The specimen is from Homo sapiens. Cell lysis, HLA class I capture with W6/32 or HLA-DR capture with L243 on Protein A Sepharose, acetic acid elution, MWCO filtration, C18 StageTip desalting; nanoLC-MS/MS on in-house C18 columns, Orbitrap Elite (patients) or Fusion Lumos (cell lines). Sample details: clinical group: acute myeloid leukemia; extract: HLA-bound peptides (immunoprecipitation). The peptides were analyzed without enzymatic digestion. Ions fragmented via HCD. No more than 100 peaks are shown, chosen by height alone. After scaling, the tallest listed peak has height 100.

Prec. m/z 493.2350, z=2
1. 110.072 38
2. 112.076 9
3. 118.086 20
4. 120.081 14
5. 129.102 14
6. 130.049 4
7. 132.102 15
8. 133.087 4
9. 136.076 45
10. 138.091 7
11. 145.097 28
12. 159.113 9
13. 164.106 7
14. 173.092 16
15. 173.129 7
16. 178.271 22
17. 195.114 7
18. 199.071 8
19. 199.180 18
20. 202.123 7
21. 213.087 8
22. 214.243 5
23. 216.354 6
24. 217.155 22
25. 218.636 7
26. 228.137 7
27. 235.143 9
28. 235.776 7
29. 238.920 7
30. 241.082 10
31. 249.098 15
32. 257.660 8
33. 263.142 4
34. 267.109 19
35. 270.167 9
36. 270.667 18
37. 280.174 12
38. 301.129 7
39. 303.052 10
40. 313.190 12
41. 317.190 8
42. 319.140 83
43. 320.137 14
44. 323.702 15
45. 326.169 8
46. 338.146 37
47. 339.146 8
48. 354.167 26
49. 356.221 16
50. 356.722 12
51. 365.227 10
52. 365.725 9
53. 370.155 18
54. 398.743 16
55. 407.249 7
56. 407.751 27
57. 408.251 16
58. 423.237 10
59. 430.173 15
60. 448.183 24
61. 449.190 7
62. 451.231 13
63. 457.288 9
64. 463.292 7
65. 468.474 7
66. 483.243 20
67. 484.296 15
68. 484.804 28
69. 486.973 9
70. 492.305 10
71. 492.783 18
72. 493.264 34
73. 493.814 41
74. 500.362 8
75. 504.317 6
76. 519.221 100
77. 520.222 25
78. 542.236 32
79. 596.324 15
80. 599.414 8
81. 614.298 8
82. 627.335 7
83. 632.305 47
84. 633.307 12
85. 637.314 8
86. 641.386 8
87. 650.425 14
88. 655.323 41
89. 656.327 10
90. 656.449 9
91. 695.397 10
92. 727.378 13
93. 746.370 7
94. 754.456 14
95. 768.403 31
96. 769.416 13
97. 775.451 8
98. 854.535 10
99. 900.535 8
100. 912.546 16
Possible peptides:
1. [Gln->pyro-Glu]-QELLAEHY [0.99]
Calculated monoisotopic mass: 984.4553 Da
Intensity explained: 36%
Bonds covered: 5 of 7
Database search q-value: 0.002
Source protein: Protein BTG1 (BTG1, P62324)
Position in protein: 45-52
Peaks accounted for: [(519.221, "y_4"), (319.140, "y_2"), (632.305, "y_5"), (136.076, "imm(Y)"), (110.072, "imm(H)"), (338.146, "internal-AEH"), (354.167, "b_3"), (520.222, "y_4 13C"), (448.183, "y_3"), (356.221, "internal-ELL"), (430.173, "y_3-H2O"), (320.137, "internal-AEH-H2O"), (727.378, "y_6-H2O"), (451.231, "internal-LAEH"), (633.307, "y_5 13C"), (241.082, "b_2"), (339.146, "internal-AEH 13C"), (326.169, "a_3"), (213.087, "a_2"), (614.298, "y_5-H2O"), (301.129, "y_2-H2O"), (449.190, "y_3 13C")]